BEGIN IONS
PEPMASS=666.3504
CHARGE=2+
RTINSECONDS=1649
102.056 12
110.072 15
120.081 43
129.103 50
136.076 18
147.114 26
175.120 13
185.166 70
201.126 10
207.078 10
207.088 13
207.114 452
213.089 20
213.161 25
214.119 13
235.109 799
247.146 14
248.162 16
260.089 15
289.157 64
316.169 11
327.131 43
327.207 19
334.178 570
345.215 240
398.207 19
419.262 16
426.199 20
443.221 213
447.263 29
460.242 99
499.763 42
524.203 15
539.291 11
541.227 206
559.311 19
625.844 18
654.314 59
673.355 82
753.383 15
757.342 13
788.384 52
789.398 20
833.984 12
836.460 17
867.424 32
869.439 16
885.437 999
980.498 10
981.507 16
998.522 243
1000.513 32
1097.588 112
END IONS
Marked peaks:
147.114 y1 +K
248.162 y2 +T
345.215 y3 +P
460.242 y4 +D
559.311 y5 +V
673.355 y6 +N
788.384 y7 +D
885.437 y8 +P
443.221 y8(2+)
998.522 y9 +L
499.763 y9(2+)
1097.588 y10 +V
235.109 b2 +SF
334.178 b3 +V
447.263 b4 +L
129.103 y1-18
327.207 y3-18
867.424 y8-18
316.169 b3-18
207.114 a2
185.166 internal VL-28
213.089 internal PD
213.161 internal VL
214.119 internal NV
247.146 internal FV
327.131 internal PDN
426.199 internal PDNV
541.227 internal PDNVD
120.081 F immonium
Best candidate: SFVLPDNVDPTK
Chance of being right: 0.99
PTMs: none
Formula: C60H94N14O20
Precursor error: +7.0 ppm
Bond coverage: 10 of 11
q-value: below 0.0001
Source protein: Hsp20/alpha crystallin family protein (C3Y92_06050, A0A4P6HJQ2)
Order not shown by the fragments: S1-F2

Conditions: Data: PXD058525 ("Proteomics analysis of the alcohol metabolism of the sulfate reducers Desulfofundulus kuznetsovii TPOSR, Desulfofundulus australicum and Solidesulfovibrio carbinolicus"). Experimental condition: material: cells; genotype: wild type; treatment: electron donor: ethanol; dose: 20 mM; medium: sulfate basal medium with cobalt and vitamin B12; time: mid-exponential phase. Peptides were generated by digestion with trypsin. Instrument: Orbitrap Exploris 480; fragmentation: HCD.